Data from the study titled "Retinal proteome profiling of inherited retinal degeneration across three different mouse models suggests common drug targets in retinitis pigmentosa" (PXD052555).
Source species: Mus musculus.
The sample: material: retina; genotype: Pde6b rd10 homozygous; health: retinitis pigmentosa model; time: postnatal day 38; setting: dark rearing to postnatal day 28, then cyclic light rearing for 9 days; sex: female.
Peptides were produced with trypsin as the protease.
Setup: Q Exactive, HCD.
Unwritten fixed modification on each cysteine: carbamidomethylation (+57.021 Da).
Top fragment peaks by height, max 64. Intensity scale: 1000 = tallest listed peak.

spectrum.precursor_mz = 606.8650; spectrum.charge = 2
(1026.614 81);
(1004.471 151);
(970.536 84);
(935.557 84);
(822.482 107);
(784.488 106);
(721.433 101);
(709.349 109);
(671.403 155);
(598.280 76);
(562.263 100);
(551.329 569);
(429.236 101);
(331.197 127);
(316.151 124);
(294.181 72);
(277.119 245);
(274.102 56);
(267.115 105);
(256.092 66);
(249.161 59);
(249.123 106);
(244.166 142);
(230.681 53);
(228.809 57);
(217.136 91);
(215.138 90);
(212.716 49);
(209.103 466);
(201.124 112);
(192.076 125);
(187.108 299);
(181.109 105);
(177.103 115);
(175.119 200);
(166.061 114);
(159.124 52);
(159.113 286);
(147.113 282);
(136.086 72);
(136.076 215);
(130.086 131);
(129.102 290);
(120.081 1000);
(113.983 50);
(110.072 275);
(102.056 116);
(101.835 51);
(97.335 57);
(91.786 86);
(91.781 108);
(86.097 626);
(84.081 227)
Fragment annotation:
  147.113 y1
  244.166 y2
  331.197 y3
  671.403 y6
  784.488 y7
  1026.614 y9
  187.108 b2
  316.151 b3
  429.236 b4
  129.102 y1-H2O
  130.086 y1-NH3
  159.113 a2
  84.081 imm K-NH3
  86.097 imm L/I
  102.056 imm E
ID: SVELIIQVSPK (confidence 99%)
Mass error: +2.4 ppm | Explained intensity: 35% | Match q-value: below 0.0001 | Protein's organism: Mus musculus